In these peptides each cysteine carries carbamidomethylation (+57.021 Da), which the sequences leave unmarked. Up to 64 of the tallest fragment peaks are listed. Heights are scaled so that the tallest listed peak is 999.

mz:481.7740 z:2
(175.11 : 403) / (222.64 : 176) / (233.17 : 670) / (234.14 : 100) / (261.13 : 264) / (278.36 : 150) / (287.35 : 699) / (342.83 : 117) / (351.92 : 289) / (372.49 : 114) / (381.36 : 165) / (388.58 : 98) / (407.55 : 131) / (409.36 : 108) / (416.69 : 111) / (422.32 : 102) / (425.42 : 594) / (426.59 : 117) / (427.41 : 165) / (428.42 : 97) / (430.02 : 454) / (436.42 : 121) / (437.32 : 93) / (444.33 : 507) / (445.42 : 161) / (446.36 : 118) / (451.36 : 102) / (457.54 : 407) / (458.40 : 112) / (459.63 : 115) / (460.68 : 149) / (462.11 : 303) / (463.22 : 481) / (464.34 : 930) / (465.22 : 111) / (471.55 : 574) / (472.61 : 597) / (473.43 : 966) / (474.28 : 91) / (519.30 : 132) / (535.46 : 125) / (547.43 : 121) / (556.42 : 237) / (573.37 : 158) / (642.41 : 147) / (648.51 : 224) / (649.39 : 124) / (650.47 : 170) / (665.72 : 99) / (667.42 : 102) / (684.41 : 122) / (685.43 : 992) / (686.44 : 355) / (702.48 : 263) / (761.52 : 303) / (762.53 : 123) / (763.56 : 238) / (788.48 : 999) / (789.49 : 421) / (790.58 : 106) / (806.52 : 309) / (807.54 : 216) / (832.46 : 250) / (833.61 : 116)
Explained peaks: y1 175.11 | a2 233.17 | b2 261.13 | y4^2 287.35 | y5^2 351.92 | y3 444.33 | y3 isotope 445.42 | parent-18^2 472.61 | b4 519.30 | y4 573.37 | y5-18 684.41 | y5 702.48 | b6 788.48 | b6 isotope 789.49
Putative peptide: FLEELRR
Certainty: 85%
Next best: something unlisted, probability 15%
Modified residues: none; Monoisotopic mass: 961.5345 Da; Precursor mass error: -1.1 ppm; Matched intensity: 32%; Backbone bonds with an ion: 4 of 6; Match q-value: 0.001; Measured neutral mass: 961.533 Da; Residues the ladder does not order: F1-L2, L5-R6

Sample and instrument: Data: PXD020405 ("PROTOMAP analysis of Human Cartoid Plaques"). Derived from Homo sapiens. Experimental condition: material: carotid atherosclerotic plaque tissue; clinical group: carotid atherosclerosis; method: SDS-PAGE in-gel tryptic digest, label-free LC-MS/MS; fraction: gel band 9. Protein cleavage by trypsin. The fragmentation method was CID. Fragments were measured at unit resolution, so match them within 0.5 m/z.